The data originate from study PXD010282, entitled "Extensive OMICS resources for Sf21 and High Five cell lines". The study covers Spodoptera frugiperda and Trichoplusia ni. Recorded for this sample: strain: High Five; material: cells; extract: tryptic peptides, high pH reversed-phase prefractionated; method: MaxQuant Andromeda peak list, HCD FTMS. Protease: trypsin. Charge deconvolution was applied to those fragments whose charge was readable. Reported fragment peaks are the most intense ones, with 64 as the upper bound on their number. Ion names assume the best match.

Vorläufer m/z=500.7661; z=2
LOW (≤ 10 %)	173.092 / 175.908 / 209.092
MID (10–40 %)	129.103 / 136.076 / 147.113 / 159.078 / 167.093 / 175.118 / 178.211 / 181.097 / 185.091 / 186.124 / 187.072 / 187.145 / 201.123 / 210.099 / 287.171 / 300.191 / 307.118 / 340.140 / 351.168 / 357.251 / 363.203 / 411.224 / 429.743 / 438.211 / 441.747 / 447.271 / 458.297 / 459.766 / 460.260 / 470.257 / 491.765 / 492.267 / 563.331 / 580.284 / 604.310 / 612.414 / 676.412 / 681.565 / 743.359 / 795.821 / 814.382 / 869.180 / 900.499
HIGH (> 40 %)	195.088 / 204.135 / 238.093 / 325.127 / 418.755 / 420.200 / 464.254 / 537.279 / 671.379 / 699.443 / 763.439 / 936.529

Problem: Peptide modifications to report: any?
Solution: Yes; carbamylation on the N-terminus and oxidation on M7.

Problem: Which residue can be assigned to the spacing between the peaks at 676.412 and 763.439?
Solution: Measured gap 87.027 versus residue mass 87.032: a match to serine (S).

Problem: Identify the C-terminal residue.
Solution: Residue: lysine (K).

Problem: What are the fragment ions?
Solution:
- y1 +K, 147.113
- y2 +G, 204.135
- y3 +M[+15.9949], 351.168
- y4 +L, 464.254
- y6 +IV, 676.412
- y7 +S, 763.439
- y8 +H, 900.499
- b2 +[+43.0058]-GH, 238.093
- b3 +S, 325.127
- b4 +I, 438.211
- b5 +V, 537.279
- y1-H2O, 129.103
- y2-H2O, 186.124
- y3-CH4SO, 287.171
- y6-CH4SO, 612.414
- y7-CH4SO, 699.443
- y8-H2O++, 441.747
- b3-H2O, 307.118
- b4-H2O, 420.200
- a2, 210.099
- parent-H2O++, 491.765
- internal SI, 201.123
- internal SIV, 300.191

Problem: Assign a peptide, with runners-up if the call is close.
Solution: [+43.0058]-GHSIVLM[+15.9949]GK (prob. 0.90)

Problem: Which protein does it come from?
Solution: 60S acidic ribosomal protein P0 (LOC118262435, Q8WQJ2, Spodoptera frugiperda), residues 49 to 57; the same sequence is also encoded elsewhere (other genes: 1).

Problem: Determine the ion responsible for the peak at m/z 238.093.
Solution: Identity of m/z 238.093: b2 - the first 2 residues (GH), charge 1+.